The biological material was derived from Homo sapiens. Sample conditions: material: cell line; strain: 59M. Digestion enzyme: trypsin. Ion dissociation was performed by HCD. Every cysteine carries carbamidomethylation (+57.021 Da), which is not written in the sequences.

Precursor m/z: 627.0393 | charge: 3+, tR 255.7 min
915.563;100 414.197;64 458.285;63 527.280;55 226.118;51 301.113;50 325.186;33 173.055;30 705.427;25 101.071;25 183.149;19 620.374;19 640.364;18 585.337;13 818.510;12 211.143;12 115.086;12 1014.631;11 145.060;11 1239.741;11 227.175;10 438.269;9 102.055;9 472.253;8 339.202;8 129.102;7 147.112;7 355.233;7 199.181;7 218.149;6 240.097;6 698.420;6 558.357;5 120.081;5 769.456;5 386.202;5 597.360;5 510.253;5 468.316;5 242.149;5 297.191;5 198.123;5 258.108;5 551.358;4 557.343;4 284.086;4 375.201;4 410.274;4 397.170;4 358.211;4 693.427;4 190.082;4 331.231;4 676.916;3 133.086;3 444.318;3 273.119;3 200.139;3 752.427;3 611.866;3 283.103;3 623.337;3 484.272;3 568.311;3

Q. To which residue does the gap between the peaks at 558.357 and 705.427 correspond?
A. Here the gap is 147.070, a match for phenylalanine (F) with its residue mass of 147.068.

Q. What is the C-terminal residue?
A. K, lysine.

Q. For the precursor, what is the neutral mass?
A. 1878.096 Da. Working: subtract the proton mass 1.00728 from the m/z, then multiply by 3.

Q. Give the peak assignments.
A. immonium Q at 101.071, immonium E at 102.055, immonium F at 120.081, y1-H2O+ at 129.102, a1+ at 145.060, y1+ at 147.112, b1+ at 173.055, int(IP-CO) at 183.149, int(PQ-CO) at 198.123, int(LI-CO) at 199.181, y2-H2O+ at 200.139, int(IP) at 211.143, y2+ at 218.149, int(PQ) at 226.118, int(LI) at 227.175, int(QL) at 242.149, a2+ at 273.119, b2-H2O+ at 283.103, b2-NH3+ at 284.086, b2+ at 301.113, int(PQV) at 325.186, y3+ at 331.231, int(IPQ) at 339.202, int(QLI) at 355.233, int(PLF) at 358.211, int(LFN) at 375.201, a3+ at 386.202, b3-NH3+ at 397.170, b3+ at 414.197, int(IPQV) at 438.269, y4+ at 444.318, y8++ at 458.285, int(QLII) at 468.316, int(PLFN) at 472.253, b4-NH3+ at 510.253, b4+ at 527.280, y5+ at 558.357, int(PLFNI) at 585.337, y11-NH3++ at 611.866, y11++ at 620.374, b5-NH3+ at 623.337, b5+ at 640.364, y12++ at 676.916, int(PLFNIL) at 698.420, y6+ at 705.427, y7+ at 818.510, y8+ at 915.563, y9+ at 1014.631, y11+ at 1239.741

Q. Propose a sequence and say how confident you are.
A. [+43.0058]-EQLIIPQVPLFNILAK
Match confidence: 99%
Also possible: none found

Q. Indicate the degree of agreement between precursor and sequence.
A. The error is -1.0 ppm, given a calculated m/z of 627.0399.

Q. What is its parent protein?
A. Ubiquitin carboxyl-terminal hydrolase 39 (USP39, Q53GS9), residues 406 to 421.